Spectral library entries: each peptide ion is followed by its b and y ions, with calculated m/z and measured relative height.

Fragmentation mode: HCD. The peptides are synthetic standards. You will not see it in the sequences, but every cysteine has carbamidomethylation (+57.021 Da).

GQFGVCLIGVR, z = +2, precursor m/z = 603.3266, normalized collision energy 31
175.119=15 "y1"
186.087=79 "b2"
274.187=3 "y2"
331.209=35 "y3"
333.156=9 "b3"
359.207=4 "y6^2+"
390.177=5 "b4"
408.742=4 "y7^2+"
444.293=22 "y4"
489.246=5 "b5"
510.787=15 "y9^2+"
557.377=22 "y5"
574.816=2 "y10^2+"
717.408=99 "y6"
762.360=2 "b7"
816.476=22 "y7"
873.497=100 "y8"
875.444=1 "b8"
1020.566=87 "y9"
1031.534=1 "b10"

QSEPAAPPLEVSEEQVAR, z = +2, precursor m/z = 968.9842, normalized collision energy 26
175.119=2 "y1"
216.098=8 "b2"
246.156=2 "y2"
345.140=14 "b3"
473.283=1 "y4"
513.230=5 "b5"
584.267=29 "b6"
602.326=2 "y5"
677.354=68 "y12^2+"
681.320=1 "b7"
712.873=3 "y13^2+"
731.368=1 "y6"
796.918=30 "y15^2+"
818.400=7 "y7"
861.439=2 "y16^2+"
917.469=4 "y8"
1046.511=4 "y9"
1159.595=1 "y10"
1256.648=9 "y11"
1353.701=100 "y12"
1424.738=8 "y13"
1495.775=1 "y14"
1592.828=14 "y15"

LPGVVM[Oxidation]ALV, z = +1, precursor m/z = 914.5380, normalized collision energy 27
211.144=3 "b2"
268.166=5 "b3"
367.234=14 "b4"
449.243=9 "y4"
466.302=36 "b5"
548.311=10 "y5"
613.338=34 "b6"
684.375=79 "b7"
704.401=7 "y7"
797.459=100 "b8"
801.454=33 "y8"

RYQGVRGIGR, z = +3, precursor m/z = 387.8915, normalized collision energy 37
175.119=56 "y1"
232.140=33 "y2"
320.172=31 "b2"
345.224=16 "y3"
357.722=7 "y7^2+"
380.714=18 "b6^2+"
402.246=90 "y4"
409.225=13 "b7^2+"
421.751=36 "y8^2+"
448.230=25 "b3"
494.278=18 "b9^2+"
503.283=100 "y9^2+"
505.252=88 "b4"
604.320=29 "b5"

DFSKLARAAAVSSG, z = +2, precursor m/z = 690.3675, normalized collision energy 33
163.071=62 "y2"
250.103=49 "y3"
263.103=64 "b2"
350.135=20 "b3"
409.730=11 "b7^2+"
480.767=22 "b9^2+"
516.285=100 "b10^2+"
559.320=12 "y12^2+"
565.819=40 "b11^2+"
591.314=18 "b5"
609.336=51 "b12^2+"
718.384=36 "y8"
789.421=71 "y9"
818.452=24 "b7"
889.489=13 "b8"
902.505=80 "y10"
960.526=22 "b9"
1030.600=28 "y11"
1031.563=83 "b10"
1117.632=46 "y12"
1130.632=48 "b11"
1217.664=15 "b12"

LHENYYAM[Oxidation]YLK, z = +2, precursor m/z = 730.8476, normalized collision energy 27
147.113=11 "y1"
251.150=99 "b2"
260.197=9 "y2"
380.193=31 "b3"
423.260=7 "y3"
446.203=3 "b7^2+"
494.236=9 "b4"
519.721=6 "b8^2+"
570.296=5 "y4"
641.333=6 "y5"
657.299=11 "b5"
674.306=100 "y10^2+"
804.396=11 "y6"
820.362=6 "b6"
891.400=8 "b7"
967.459=11 "y7"
1038.435=11 "b8"
1081.502=32 "y8"
1201.498=11 "b9"
1210.545=77 "y9"
1314.582=6 "b10"

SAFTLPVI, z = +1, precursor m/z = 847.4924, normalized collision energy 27
231.170=2 "y2"
306.145=6 "b3"
328.223=100 "y3"
407.193=27 "b4"
441.307=11 "y4"
520.277=28 "b5"
542.355=2 "y5"
617.329=4 "b6"
716.398=4 "b7"